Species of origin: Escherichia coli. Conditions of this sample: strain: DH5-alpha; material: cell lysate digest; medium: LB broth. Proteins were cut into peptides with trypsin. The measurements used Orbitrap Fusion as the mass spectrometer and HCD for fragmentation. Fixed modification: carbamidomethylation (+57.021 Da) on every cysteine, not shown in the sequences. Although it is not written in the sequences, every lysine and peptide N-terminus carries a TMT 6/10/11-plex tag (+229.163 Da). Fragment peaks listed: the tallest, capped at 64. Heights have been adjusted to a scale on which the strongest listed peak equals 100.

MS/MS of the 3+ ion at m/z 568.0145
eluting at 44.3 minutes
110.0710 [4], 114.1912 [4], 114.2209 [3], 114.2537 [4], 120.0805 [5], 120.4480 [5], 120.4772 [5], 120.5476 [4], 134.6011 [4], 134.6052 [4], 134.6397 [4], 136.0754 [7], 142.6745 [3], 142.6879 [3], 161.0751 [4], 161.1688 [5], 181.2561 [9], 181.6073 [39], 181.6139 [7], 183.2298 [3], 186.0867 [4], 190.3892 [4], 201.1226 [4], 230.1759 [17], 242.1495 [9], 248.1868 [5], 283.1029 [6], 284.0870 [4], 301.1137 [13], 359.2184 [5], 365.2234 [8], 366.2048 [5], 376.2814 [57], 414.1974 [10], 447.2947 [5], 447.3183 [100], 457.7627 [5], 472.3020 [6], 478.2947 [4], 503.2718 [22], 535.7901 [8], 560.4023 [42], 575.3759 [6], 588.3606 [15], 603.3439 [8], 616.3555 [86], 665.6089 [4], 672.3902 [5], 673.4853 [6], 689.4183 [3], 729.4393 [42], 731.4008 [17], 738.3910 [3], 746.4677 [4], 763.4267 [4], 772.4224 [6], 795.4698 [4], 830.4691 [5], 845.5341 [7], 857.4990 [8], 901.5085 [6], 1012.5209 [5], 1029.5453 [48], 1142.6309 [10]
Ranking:
#1 ESGIIQGDLIAK (99%)
Precursor error: +8.1 ppm
Bonds covered: 9 of 11
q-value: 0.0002
Protein: D-galactose/methyl-galactoside binding periplasmic protein MglB (mglB, P0AEE5)
Protein positions: 137-148
Protein's organism: Escherichia coli
Measured neutral mass: 1701.022 Da
Order not shown by the fragments: S2-G3, G7-D8
Ion assignments: 186.0867: int(QG) | 242.1495: int(IQ) | 359.2184: b1 | 376.2814: y1 | 447.3183: y2 | 478.2947: y7-H2O²⁺ | 503.2718: b3 | 560.4023: y3 | 588.3606: a4 | 616.3555: b4 | 673.4853: y4 | 729.4393: b5 | 845.5341: y6 | 857.4990: b6 | 1012.5209: b8-NH3 | 1029.5453: b8 | 1142.6309: b9
Probably mixed in: EIMQVALNQAK [z=3] - 472.3020: b2 | 575.3759: y3 | 603.3439: b3 | 689.4183: y4 | 731.4008: b4 | 830.4691: b5 | 901.5085: b6